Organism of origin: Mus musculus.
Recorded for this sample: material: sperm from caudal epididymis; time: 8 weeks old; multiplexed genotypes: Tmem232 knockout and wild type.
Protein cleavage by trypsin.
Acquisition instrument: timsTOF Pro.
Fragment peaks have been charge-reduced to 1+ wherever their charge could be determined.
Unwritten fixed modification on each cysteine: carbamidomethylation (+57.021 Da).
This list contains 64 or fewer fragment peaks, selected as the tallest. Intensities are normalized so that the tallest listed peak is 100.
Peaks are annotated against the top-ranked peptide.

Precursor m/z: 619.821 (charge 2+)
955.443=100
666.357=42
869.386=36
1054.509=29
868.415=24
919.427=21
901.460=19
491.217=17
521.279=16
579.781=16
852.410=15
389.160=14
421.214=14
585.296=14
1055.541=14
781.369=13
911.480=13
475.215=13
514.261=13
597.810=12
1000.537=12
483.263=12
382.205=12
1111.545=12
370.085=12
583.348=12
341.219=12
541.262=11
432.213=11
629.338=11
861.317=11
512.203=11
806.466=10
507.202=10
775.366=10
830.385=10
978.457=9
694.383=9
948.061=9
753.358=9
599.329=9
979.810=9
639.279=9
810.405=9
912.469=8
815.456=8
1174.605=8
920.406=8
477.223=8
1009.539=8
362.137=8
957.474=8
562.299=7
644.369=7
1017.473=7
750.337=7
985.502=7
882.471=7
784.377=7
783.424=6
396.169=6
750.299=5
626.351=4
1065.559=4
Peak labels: 666.357 y5; 781.369 y6; 868.415 y7; 955.443 y8; 1054.509 y9; 562.299 y4-NH3
Peptide: ALVSSDSYLQR [secure]
PTMs: none
Elemental formula: C53H87N15O19
Theoretical neutral mass: 1237.6303 Da
Matched intensity: 26%
Cleavages seen: 5 of 10
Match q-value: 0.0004
Protein match: Rho guanine nucleotide exchange factor 5 (Arhgef5, E9Q7D5)
Location: 1117-1127
Protein's organism: Mus musculus